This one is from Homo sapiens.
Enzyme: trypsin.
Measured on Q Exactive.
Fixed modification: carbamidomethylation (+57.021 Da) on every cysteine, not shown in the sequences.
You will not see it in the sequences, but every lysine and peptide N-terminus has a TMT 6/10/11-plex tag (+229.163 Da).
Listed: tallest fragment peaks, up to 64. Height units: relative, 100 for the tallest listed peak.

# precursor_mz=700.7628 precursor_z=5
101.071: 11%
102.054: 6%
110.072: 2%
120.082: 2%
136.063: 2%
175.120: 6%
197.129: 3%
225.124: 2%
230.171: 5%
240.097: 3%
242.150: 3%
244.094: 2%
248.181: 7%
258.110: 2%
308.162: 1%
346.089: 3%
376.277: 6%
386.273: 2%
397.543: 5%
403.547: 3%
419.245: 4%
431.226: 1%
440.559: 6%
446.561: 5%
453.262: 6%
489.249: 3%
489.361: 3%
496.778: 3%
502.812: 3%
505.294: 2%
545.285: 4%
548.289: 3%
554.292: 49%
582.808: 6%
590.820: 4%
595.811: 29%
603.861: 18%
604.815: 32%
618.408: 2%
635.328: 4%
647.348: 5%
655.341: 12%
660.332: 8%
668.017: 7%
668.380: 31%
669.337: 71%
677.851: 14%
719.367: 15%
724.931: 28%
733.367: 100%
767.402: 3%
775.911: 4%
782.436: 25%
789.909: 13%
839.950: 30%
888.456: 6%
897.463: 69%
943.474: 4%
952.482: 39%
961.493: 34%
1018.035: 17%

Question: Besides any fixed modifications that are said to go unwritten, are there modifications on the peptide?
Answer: None.

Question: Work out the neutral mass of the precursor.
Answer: 3498.778 Da, from (m/z − 1.00728) × 5.

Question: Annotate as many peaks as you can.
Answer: 175.12 y1+ +R, 419.25 y3+ +ML, 548.29 y4+ +E, 502.81 y6++ +KV, 603.86 y8++ +TT, 668.38 y9++ +E, 782.44 y11++ +DI, 839.95 y12++ +D, 897.46 y13++ +D, 961.49 y14++ +Q, 1018.04 y15++ +L, 386.27 b1+ +R, 453.26 b6++, 496.78 b7++ +S, 554.29 b8++ +D, 604.82 b9++ +T, 403.55 b9+++, 669.34 b10++ +E, 446.56 b10+++, 733.37 b11++ +Q, 489.25 b11+++, 789.91 b12++ +L, 888.46 y13-H2O++, 952.48 y14-H2O++, 545.29 b8-H2O++, 595.81 b9-H2O++, 660.33 b10-H2O++, 197.13 PV internal, 240.10 EQ-H2O internal, 242.15 QL internal, 244.09 QD internal, 258.11 EQ internal, 346.09 DDD internal, 101.07 immonium Q, 102.05 immonium E, 110.07 immonium H, 230.17 cleaved tag

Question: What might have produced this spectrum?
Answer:
- RPVHGESDTEQLQDDDIETTKVEMLR, confident

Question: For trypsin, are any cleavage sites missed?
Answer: 1, on the C-terminal side of K21.

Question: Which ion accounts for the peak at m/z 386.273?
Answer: The signal at m/z 386.273 is annotated b1+: the first residue (R), charge 1+.